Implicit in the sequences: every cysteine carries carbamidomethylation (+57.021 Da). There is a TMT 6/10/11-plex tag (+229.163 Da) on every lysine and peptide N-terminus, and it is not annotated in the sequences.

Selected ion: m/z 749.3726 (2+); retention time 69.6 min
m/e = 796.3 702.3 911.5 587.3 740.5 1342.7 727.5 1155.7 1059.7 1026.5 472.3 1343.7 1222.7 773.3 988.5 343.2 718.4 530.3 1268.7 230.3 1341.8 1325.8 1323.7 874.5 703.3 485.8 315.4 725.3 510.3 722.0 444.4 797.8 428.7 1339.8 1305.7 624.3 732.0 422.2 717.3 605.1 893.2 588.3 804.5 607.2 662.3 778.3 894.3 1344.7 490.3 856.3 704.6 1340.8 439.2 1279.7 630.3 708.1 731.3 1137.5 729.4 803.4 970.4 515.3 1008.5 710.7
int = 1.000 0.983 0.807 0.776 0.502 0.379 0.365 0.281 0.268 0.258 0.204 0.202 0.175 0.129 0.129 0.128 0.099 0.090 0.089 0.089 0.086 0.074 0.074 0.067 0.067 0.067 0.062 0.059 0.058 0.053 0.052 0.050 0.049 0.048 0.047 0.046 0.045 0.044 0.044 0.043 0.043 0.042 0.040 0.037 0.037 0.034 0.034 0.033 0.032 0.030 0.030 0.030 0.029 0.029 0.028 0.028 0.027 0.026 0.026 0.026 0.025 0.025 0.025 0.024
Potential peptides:
* LEDDATNAYTR, probability 99%
PTMs: only the fixed ones
Elemental formula: C60[13C]4H101N16[15N]O24
Monoisotopic mass: 1496.7310 Da
Bond coverage: 10 of 10
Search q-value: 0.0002
Protein match: Splicing factor 3B subunit 1 (PAPYR_8984, A0ABQ8UEZ7)
Position in protein: 841-851
Neutral mass: 1496.731 Da
Residues whose order the peaks leave open: none
Peak assignments: 315.4: a1, 343.2: b1, 422.2: y3-NH3, 439.2: y3, 444.4: a2, 472.3: b2, 510.3: y4, 587.3: b3, 588.3: b3 M+1, 624.3: y5, 702.3: b4, 703.3: b4 M+1, 725.3: y6, 740.5: precursor-H2O++, 773.3: b5, 778.3: y7-H2O, 796.3: y7, 874.5: b6, 911.5: y8, 970.4: b7-H2O, 988.5: b7, 1008.5: y9-H2O, 1026.5: y9, 1059.7: b8, 1137.5: y10-H2O, 1155.7: y10, 1222.7: b9, 1305.7: b10-H2O, 1323.7: b10

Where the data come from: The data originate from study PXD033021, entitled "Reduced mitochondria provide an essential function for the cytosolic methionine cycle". organism=Paratrimastix pyriformis. Conditions of this sample: material: cells; tmt channels: differential centrifugation subcellular fractions (LOPIT). Digest: trypsin. Peptides were fragmented with CID and the spectra were recorded on Orbitrap Fusion. Fragment m/z values are accurate only to about 0.5.